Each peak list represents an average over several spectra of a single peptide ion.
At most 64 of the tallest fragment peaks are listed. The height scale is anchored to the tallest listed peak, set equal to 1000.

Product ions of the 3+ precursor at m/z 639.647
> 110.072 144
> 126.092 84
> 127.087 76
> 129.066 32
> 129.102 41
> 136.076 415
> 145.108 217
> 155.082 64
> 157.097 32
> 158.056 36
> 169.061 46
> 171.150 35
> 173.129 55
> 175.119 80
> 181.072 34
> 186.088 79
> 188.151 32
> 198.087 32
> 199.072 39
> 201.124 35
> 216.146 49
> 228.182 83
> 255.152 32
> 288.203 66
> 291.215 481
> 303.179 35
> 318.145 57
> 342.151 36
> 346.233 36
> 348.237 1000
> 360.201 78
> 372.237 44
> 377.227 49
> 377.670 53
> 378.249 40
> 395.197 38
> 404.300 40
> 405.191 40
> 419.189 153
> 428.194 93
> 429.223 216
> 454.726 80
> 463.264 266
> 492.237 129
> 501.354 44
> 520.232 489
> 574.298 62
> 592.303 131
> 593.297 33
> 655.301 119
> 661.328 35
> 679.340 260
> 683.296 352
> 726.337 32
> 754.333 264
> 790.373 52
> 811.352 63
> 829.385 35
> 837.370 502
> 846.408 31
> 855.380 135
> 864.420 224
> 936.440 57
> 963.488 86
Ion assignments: y1 = 291.215 | y2 = 348.237 | y3 = 463.264 | y4 = 592.303 | y5 = 679.340 | y7 = 864.420 | y8 = 963.488 | b1 = 216.146 | b2 = 303.179 | b3 = 360.201 | b4 = 520.232 | b5 = 683.296 | b6 = 754.333 | b7 = 855.380 | y4-H2O = 574.298 | y5-H2O = 661.328 | y6-NH3 = 790.373 | y6-H2O++ = 395.197 | y7-H2O = 846.408 | b7-H2O = 837.370 | b8-H2O = 936.440 | a1 = 188.151 | a4 = 492.237 | a5 = 655.301 | a6 = 726.337 | int. VG-CO = 129.102 | int. VG = 157.097 | int. TV-CO = 173.129 | int. GQ = 186.088 | int. TV = 201.124 | Y immonium = 136.076 | tag ion = 145.108 | y4 M+1 = 593.297
Rank 1: [+144.1021]-ASGC[+57.0215]YATVVGQSEDGK[+144.1021]
Conf.: secure, 99%
Calculated monoisotopic mass: 1915.9189 Da
Bond coverage: 14 of 15
Order taken from the database: G10-Q11

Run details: Origin (species): Plasmodium falciparum. The fragments were produced by HCD.